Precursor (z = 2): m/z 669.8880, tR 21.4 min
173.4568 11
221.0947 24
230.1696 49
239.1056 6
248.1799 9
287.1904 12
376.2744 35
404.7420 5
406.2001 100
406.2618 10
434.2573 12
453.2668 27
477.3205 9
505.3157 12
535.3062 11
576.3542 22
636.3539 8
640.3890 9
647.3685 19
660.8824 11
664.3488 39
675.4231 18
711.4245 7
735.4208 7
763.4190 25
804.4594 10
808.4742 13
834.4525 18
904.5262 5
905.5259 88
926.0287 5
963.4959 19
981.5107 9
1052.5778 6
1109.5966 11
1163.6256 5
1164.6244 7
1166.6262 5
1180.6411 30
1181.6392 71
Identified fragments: [(230.1696, "cleaved tag"), (287.1904, "b1"), (376.2744, "y1"), (406.2618, "a2"), (434.2573, "b2"), (505.3157, "y2"), (535.3062, "b3"), (576.3542, "y3"), (636.3539, "a4"), (660.8824, "precursor-H2O++"), (664.3488, "b4"), (675.4231, "y4"), (735.4208, "a5"), (763.4190, "b5"), (804.4594, "y5"), (834.4525, "b6"), (963.4959, "b7"), (1052.5778, "y7")]
Peptide matches: {"[+229.1629]-GFTEVAEK[+229.1629]": "99%"}
Molecular formula: C55[13C]8H101N11[15N]2O18; Calculated monoisotopic mass: 1337.7597 Da; Intensity explained: 40%; Bonds covered: 7 of 7; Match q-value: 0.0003; Order taken from the database: none

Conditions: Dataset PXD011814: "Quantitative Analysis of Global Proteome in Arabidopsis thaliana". Species of origin: Arabidopsis thaliana. Proteins were digested with trypsin. Mass spectrometer Q Exactive, fragmentation HCD.